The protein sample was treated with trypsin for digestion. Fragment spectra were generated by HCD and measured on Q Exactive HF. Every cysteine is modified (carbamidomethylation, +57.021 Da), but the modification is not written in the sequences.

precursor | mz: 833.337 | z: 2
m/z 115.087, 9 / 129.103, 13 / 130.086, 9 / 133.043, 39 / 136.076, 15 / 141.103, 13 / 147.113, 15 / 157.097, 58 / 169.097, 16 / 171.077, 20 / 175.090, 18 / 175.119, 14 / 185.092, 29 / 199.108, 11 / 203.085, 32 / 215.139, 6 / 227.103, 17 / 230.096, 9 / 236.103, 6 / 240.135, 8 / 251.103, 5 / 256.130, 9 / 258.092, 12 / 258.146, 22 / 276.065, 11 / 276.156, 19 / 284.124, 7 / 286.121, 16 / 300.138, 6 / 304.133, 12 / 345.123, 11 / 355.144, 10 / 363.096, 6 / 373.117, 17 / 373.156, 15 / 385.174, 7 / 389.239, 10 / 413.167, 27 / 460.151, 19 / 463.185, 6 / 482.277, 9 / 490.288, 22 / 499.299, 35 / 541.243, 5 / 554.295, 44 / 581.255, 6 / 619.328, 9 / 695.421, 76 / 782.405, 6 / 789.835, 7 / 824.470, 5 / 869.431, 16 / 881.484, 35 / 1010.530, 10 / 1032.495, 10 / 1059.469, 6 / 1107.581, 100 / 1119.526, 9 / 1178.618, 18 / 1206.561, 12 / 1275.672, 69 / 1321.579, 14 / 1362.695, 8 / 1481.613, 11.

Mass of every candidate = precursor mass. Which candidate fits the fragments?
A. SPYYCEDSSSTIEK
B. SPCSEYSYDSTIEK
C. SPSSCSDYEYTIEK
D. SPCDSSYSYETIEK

Choice D (SPCDSSYSYETIEK). b and y ion matches: 7 for A, 9 for B, 8 for C and 16 for D.

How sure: 90%
Matched peaks:
  129.103 y1-H2O+
  130.086 y1-NH3+
  133.043 imm. C(cam)
  136.076 imm. Y
  147.113 y1+
  157.097 a2+
  185.092 b2+
  258.146 y2-H2O+
  276.156 y2+
  345.123 b3+
  363.096 int. CDS
  373.117 int. PCD
  389.239 y3+
  460.151 b4+
  490.288 y4+
  619.328 y5+
  782.405 y6+
  789.835 y13++
  869.431 y7+
  1032.495 y8+
  1119.526 y9+
  1206.561 y10+
  1321.579 y11+
  1481.613 y12+
Probably mixed in: MATSPAPEGEPVPQVR, charge 2, m/z 833.42; its peaks: y1+ 175.119, b2+ 203.085, b3+ 304.133, y4+ 499.299, y6+ 695.421, y7+ 824.470, y8+ 881.484, y9+ 1010.530, y10+ 1107.581, y11+ 1178.618, y12+ 1275.672, y13+ 1362.695